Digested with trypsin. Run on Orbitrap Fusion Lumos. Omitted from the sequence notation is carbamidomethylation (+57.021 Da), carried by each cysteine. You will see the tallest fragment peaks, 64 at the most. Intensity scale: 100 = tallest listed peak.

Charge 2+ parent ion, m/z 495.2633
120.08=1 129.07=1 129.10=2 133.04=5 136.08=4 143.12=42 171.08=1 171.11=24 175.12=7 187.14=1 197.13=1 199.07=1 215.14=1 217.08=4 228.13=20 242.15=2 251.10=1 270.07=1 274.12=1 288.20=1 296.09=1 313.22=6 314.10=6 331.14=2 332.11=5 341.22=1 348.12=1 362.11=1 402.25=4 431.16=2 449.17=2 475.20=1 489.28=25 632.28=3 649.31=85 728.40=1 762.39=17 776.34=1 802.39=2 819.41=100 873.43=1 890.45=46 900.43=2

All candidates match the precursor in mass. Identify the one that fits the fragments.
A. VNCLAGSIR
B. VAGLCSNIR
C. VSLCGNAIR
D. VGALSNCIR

Answer: B

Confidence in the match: 99%
Matched peaks: 129.07 internal-AG, 133.04 immonium C(cam), 143.12 a_2, 171.11 b_2, 175.12 y_1, 228.13 b_3, 242.15 internal-AGL, 274.12 internal-LC, 288.20 y_2, 313.22 a_4, 331.14 internal-GLC, 341.22 b_4, 362.11 internal-CSN, 402.25 y_3, 475.20 internal-LCSN, 489.28 y_4, 632.28 y_5-17, 649.31 y_5, 762.39 y_6, 802.39 y_7-17, 819.41 y_7, 873.43 y_8-17, 890.45 y_8